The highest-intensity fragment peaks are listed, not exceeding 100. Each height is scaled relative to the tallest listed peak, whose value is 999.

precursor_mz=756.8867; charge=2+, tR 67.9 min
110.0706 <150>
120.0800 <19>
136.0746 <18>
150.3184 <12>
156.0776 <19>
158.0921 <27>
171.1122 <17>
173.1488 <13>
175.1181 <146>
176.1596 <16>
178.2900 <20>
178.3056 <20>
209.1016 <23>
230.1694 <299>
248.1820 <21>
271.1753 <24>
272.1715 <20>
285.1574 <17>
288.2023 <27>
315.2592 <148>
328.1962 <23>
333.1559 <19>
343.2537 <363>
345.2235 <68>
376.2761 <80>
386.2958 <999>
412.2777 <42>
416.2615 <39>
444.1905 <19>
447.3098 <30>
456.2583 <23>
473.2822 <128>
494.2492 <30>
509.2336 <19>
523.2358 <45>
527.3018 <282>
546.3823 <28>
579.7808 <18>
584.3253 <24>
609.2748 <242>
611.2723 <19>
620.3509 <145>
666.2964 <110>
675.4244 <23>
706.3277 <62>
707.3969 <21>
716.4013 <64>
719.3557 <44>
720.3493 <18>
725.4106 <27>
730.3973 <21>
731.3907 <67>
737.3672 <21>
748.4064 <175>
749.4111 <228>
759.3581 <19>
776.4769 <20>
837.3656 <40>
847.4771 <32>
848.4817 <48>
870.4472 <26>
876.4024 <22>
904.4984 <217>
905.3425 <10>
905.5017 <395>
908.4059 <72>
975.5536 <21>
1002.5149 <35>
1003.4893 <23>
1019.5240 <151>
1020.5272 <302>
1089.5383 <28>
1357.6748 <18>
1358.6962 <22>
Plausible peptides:
  (tmt)-IC(triox)DGVQFGAGIR - 90%
Elemental formula: C61[13C]4H106N17[15N]O21S
Bond coverage: 11 of 11
Order not shown by the fragments: none
Peak annotations: 120.0800 -> imm F | 158.0921 -> y1-NH3 | 175.1181 -> y1 | 230.1694 -> whole tag | 271.1753 -> y2-NH3 | 285.1574 -> int GVQ | 288.2023 -> y2 | 315.2592 -> a1 | 328.1962 -> y3-NH3 | 333.1559 -> int QFG | 343.2537 -> b1 | 345.2235 -> y3 | 416.2615 -> y4 | 456.2583 -> y5-NH3 | 473.2822 -> y5 | 494.2492 -> b2 | 609.2748 -> b3 | 620.3509 -> y6 | 666.2964 -> b4 | 748.4064 -> y7 | 847.4771 -> y8 | 876.4024 -> b6-NH3 | 904.4984 -> y9 | 1019.5240 -> y10

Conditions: The study covers Homo sapiens and Mus musculus. Conditions of this sample: method: TMT isobaric labelling, high pH reversed-phase fractionation, nanoLC-MS/MS DDA; fraction: fraction 10. Enzymatic digestion was performed using trypsin. The technique used to fragment the peptides was HCD.